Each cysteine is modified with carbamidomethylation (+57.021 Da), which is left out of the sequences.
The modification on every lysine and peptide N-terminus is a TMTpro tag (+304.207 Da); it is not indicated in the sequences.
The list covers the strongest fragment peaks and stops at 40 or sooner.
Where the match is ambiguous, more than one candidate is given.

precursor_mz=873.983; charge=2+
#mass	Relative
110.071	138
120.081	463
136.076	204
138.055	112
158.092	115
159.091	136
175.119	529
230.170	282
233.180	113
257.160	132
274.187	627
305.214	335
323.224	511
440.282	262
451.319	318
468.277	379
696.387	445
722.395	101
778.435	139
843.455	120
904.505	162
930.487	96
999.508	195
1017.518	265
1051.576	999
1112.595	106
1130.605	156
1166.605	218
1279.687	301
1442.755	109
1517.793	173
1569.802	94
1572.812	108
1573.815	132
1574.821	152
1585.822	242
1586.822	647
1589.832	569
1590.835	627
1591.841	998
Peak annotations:
175.119,y1
274.187,y2
904.505,y8
1051.576,y9
1166.605,y10
1279.687,y11
468.277,b1
696.387,b3
843.455,b4
930.487,b5
1017.518,b6
1130.605,b7
158.092,y1-NH3
257.160,y2-NH3
999.508,b6-H2O
1112.595,b7-H2O
440.282,a1
120.081,F immonium
136.076,Y immonium
305.214,whole tag
Match: YLDFSSIITEVR (0.99)
Calculated monoisotopic mass: 1745.9524 Da; Explained intensity: 52%; Bonds covered: 9 of 11; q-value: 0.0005; Taxon: Homo sapiens; Stretches of unproven order: I8-E10

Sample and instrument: The sample material stems from Homo sapiens. The protein sample was treated with trypsin for digestion. Fragmentation was carried out by HCD, with Orbitrap Exploris 480 as the instrument.